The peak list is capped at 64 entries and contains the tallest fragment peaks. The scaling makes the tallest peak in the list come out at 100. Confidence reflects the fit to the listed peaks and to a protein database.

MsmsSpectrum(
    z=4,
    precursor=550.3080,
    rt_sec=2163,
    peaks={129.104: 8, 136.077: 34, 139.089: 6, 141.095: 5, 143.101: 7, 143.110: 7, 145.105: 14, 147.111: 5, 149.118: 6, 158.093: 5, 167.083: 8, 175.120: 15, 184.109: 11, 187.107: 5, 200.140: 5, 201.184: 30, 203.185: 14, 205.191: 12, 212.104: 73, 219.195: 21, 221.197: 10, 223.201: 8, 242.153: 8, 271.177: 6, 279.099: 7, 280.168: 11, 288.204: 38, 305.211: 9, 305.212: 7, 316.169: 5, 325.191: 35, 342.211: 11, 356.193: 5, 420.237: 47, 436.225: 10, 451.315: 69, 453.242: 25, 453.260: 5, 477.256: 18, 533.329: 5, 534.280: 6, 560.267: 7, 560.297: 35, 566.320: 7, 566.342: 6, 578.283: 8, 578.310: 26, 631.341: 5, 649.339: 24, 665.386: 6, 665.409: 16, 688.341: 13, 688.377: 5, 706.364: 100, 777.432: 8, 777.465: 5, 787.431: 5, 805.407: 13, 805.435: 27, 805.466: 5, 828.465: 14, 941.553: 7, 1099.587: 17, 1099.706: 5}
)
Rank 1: (itraq8)-DGTAGVPNLQLYDVK(itraq8)
Confidence in the match: 99%
Modifications: an iTRAQ 8-plex tag on the N-terminus and an iTRAQ 8-plex tag on K15
Formula: C84[13C]14H160N24[15N]2O30
Monoisotopic mass: 2197.2204 Da
Precursor mass error: -8.0 ppm
Explained intensity: 49%
Backbone bonds with an ion: 10 of 14
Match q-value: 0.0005
Precursor neutral mass: 2197.203 Da
Residues whose order the peaks leave open: P7-Q10, D13-V14
Matched peaks: immonium Y 136.08 | whole tag 305.21 | internal-NLQ 356.19 | b1 420.24 | y1 451.32 | internal-PNLQ 453.24 | b2 477.26 | b3-H2O 560.30 | b3 578.31 | b4-H2O 631.34 | b4 649.34 | y3 665.41 | b5-H2O 688.34 | b5 706.36 | a6 777.43 | b6-H2O 787.43 | b6 805.44 | y4 828.47 | y5 941.55

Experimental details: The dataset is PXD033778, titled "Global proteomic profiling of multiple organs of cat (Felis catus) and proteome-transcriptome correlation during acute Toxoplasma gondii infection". The sample originates from Felis catus. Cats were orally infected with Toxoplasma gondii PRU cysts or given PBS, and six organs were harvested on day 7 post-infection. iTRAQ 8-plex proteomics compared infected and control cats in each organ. Recorded for this sample: time: 7 days post-infection. The protease used was trypsin. Spectrometer: TripleTOF 5600.